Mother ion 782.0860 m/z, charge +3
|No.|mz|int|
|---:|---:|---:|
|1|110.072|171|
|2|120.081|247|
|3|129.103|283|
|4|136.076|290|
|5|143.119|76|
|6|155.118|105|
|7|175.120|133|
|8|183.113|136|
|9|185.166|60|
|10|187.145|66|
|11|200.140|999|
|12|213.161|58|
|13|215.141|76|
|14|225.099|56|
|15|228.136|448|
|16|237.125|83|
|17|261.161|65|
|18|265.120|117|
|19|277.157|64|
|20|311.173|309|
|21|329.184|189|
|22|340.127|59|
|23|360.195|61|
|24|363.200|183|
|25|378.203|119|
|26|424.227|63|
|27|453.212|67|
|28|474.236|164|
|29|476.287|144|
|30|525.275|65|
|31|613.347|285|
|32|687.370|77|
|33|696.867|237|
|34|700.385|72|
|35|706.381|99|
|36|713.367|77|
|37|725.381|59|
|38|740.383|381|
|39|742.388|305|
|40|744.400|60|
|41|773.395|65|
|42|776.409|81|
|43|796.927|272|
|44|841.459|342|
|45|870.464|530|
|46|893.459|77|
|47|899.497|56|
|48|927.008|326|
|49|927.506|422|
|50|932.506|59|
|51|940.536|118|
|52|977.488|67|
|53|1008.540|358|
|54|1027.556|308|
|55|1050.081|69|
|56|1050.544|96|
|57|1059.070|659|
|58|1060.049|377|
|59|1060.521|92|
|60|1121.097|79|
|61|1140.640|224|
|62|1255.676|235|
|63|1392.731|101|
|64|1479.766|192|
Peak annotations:
  200.140 a2
  1059.070 y18²⁺
  870.464 y15²⁺
  228.136 b2
  927.506 y16²⁺ iso1
  740.383 y13²⁺
  1008.540 y17²⁺
  841.459 y7
  927.008 y16²⁺
  311.173 b3-H2O
  1027.556 y9
  742.388 y6
  136.076 imm. Y
  613.347 y5
  796.927 y14²⁺
  120.081 imm. F
  696.867 y12²⁺
  1255.676 y11
  1140.640 y10
  1479.766 y13
  329.184 b3
  363.200 y3
  110.072 imm. H
  474.236 b4-H2O
  476.287 y4
  175.120 y1
  378.203 int LTY
  940.536 y8
  265.120 int TY
  1392.731 y12
  706.381 y18³⁺
  1050.544 y18-NH3²⁺
  237.125 int TY-CO
  776.409 precursor-NH3³⁺
  215.141 int LT
  453.212 int ISHD
  187.145 int LT-CO
  261.161 int LF
  525.275 int TYLF
  277.157 int YL
  424.227 int YLF
  360.195 int LTY-H2O
  340.127 int SHD
  225.099 int SH
Leading candidate: NLTYLFISHDLSVVEHISTR
Assignment confidence: near certain
Cleavages seen: 17 of 19; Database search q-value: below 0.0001; Taxon: Nitratidesulfovibrio vulgaris; Neutral mass: 2343.236 Da; Residues whose order the peaks leave open: N1-L2, S18-T19

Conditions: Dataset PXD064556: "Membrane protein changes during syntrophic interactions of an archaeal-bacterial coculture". Organisms in this study: Nitratidesulfovibrio vulgaris str. Hildenborough and Methanococcus maripaludis S2. Conditions of this sample: material: whole cells; medium: CCMA medium, anaerobic, 37 °C; time: stationary phase. Protein digestion was performed with trypsin. Instrument used: Orbitrap Exploris 480. Fragmentation used: HCD.